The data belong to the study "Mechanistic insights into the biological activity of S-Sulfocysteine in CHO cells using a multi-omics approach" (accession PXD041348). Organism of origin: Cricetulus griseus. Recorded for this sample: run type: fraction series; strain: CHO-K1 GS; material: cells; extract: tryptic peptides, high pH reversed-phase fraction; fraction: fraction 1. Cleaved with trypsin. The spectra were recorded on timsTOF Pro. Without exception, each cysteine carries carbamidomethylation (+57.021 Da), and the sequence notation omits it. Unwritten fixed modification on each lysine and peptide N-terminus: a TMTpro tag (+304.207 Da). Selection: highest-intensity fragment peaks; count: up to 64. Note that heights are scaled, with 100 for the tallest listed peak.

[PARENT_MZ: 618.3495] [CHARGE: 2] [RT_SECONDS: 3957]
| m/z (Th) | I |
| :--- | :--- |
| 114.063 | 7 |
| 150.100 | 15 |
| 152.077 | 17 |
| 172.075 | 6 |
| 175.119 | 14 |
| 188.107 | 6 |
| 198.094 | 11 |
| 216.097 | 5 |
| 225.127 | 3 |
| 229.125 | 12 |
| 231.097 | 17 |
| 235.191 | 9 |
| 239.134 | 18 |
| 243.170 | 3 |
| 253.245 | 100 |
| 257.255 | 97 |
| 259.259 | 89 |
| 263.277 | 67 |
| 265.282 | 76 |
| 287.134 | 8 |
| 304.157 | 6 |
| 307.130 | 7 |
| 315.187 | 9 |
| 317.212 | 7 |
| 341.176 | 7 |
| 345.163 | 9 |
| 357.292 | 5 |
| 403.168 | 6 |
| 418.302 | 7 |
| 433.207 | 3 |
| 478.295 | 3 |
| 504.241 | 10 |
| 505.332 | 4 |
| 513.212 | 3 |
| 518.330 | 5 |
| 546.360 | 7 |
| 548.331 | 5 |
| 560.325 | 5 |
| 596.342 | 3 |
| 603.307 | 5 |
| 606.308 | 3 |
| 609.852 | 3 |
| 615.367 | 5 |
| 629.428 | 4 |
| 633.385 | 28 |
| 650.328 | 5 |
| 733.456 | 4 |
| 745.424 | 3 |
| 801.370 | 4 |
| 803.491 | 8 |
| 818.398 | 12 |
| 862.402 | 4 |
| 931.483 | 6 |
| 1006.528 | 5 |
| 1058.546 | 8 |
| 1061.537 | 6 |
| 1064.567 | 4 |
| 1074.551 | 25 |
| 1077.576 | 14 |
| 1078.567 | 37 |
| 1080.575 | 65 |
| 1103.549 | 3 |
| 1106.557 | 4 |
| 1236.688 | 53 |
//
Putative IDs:
* LQSVAEER, probability 0.90
Molecular formula: C46[13C]7H91N13[15N]2O18 | Monoisotopic mass: 1234.6842 Da | Mass error: +0.2 ppm | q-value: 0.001 | Observed mass: 1234.684 Da | Peptide ends: one end was not made by the enzyme | Residues whose order the peaks leave open: none
What each peak is: y1 +R = 175.119, y2 +E = 304.157, y3 +E = 433.207, y4 +A = 504.241, y5 +V = 603.307, y7 +QS = 818.398, b1 +L = 418.302, b2 +Q = 546.360, b3 +S = 633.385, b5 +VA = 803.491, y2-NH3 = 287.134, y7-NH3 = 801.370, b3-H2O = 615.367